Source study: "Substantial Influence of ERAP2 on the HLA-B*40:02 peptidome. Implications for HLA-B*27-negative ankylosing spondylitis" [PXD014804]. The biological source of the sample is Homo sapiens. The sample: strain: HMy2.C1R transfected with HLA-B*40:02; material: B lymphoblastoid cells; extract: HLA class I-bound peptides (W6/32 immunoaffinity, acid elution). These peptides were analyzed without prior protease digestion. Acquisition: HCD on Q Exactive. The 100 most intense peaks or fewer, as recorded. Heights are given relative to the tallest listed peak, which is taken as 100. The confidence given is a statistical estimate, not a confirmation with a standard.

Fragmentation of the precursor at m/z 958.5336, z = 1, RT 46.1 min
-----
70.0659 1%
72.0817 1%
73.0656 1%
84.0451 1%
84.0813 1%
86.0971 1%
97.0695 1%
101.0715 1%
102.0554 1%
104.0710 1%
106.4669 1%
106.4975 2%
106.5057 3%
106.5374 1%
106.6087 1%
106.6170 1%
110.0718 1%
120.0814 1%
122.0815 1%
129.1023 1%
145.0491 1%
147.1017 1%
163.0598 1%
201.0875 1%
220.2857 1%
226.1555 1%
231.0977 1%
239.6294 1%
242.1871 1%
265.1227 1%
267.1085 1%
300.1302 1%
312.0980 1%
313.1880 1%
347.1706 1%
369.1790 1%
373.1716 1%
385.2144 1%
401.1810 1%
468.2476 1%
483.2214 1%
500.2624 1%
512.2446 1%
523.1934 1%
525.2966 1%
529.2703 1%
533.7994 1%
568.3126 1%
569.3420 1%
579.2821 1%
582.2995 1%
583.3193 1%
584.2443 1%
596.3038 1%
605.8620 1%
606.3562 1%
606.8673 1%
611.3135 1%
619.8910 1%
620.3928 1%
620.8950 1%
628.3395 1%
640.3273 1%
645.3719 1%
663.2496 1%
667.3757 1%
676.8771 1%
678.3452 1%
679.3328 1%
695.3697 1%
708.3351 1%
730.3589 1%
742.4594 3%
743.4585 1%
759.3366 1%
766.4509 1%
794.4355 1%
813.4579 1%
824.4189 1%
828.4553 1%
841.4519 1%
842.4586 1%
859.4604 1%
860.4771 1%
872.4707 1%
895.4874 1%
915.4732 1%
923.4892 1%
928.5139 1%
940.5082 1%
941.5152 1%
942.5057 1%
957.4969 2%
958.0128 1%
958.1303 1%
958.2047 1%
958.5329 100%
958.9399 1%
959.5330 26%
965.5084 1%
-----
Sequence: SEGVRVNVV - 0.98
PTMs: none; Monoisotopic mass: 957.5243 Da; Precursor mass error: +2.1 ppm; Intensity explained: 80%; Bonds covered: 5 of 8; Species: Homo sapiens; Order taken from the database: S1-E2, G3-V4, N7-V8
Ion assignments: y7 (742.4594), b4 (373.1716), b5 (529.2703), b6 (628.3395), b8 (841.4519), y3-18 (313.1880), y5-17 (569.3420), b5-17 (512.2446), b6-17 (611.3135), b8-17 (824.4189), a8 (813.4579), p-18 (940.5082), p-17 (941.5152), p (958.5329), immonium V (72.0817), immonium E-18 (84.0451), immonium E (102.0554), y7 isotope (743.4585), b8 isotope (842.4586), p isotope (959.5330)